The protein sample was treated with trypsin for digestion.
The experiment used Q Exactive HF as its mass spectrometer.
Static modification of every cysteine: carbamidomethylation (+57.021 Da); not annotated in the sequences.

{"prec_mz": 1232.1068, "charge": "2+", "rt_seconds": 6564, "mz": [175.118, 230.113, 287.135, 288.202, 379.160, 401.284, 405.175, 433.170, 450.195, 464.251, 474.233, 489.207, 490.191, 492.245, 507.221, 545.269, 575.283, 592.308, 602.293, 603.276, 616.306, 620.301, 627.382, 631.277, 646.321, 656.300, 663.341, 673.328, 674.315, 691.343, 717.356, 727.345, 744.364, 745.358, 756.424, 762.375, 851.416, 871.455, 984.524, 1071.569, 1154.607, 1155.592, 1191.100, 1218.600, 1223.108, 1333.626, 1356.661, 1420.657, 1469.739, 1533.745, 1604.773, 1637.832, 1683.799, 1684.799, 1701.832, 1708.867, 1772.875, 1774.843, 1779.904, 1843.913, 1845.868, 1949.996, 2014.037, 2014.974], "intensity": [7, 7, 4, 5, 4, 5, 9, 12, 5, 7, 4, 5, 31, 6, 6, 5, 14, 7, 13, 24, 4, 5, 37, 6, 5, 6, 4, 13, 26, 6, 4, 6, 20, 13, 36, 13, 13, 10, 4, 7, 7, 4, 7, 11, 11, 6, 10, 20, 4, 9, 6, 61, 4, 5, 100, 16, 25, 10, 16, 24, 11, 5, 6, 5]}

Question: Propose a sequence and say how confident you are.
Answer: QTGYGIAAPALSDM[Oxidation]SLDEPEIIR
Probability: 99%

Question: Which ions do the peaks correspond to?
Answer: 175.118 = y1, 288.202 = y2, 401.284 = y3, 627.382 = y5, 756.424 = y6, 871.455 = y7, 984.524 = y8, 1071.569 = y9, 1218.600 = y10, 1333.626 = y11, 1420.657 = y12, 1533.745 = y13, 1604.773 = y14, 1701.832 = y15, 851.416 = y15++, 1772.875 = y16, 1843.913 = y17, 2014.037 = y19, 230.113 = b2, 287.135 = b3, 450.195 = b4, 507.221 = b5, 620.301 = b6, 691.343 = b7, 762.375 = b8, 1154.607 = y10-CH4SO, 1356.661 = y12-CH4SO, 1469.739 = y13-CH4SO, 1637.832 = y15-CH4SO, 1683.799 = y15-H2O, 1684.799 = y15-NH3, 1708.867 = y16-CH4SO, 1779.904 = y17-CH4SO, 433.170 = b4-NH3, 489.207 = b5-H2O, 490.191 = b5-NH3, 602.293 = b6-H2O, 603.276 = b6-NH3, 673.328 = b7-H2O, 674.315 = b7-NH3, 744.364 = b8-H2O, 745.358 = b8-NH3, 592.308 = a6, 663.341 = a7, 1223.108 = p-H2O++, 379.160 = int. TGYG, 631.277 = int. PALSDM[Oxidation]